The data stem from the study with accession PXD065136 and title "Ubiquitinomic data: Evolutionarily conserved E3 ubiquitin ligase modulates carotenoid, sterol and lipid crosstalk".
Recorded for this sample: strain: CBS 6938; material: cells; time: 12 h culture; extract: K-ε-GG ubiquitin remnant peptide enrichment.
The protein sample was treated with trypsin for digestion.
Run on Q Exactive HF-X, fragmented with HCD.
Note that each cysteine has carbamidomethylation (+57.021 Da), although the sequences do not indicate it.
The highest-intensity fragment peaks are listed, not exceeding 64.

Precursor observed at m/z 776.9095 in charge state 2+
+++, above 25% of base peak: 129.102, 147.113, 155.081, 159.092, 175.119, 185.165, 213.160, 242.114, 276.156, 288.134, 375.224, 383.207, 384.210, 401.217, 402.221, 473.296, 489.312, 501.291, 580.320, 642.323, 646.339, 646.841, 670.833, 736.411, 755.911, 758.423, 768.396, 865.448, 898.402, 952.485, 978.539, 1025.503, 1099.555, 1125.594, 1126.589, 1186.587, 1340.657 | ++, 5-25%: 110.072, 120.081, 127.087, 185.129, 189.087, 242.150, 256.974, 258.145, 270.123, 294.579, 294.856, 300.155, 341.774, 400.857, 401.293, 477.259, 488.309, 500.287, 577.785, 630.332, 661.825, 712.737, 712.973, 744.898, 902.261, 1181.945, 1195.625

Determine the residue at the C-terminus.
Arginine, written R.

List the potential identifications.
IVGPSFSEGVYK(+114.04)R (very high, 99%)

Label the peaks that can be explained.
952.485 → y_7+
185.165 → a_2+
670.833 → y_11++
736.411 → y_5+
1340.657 → y_11+
175.119 → y_1+
642.323 → y_10++
865.448 → y_6+
580.320 → y_3+
1099.555 → y_8+
213.160 → b_2+
242.114 → GPS internal
1186.587 → y_9+
768.396 → parent-NH3++
120.081 → imm. F
661.825 → y_11-H2O++

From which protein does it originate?
Cytochrome P450 CYP3/CYP5/CYP6/CYP9 subfamilies (A0A0F7SXS0), residues 141 to 153; the same sequence is also encoded elsewhere (other genes: 1).

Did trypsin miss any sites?
Zero missed sites.

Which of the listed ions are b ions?
b2.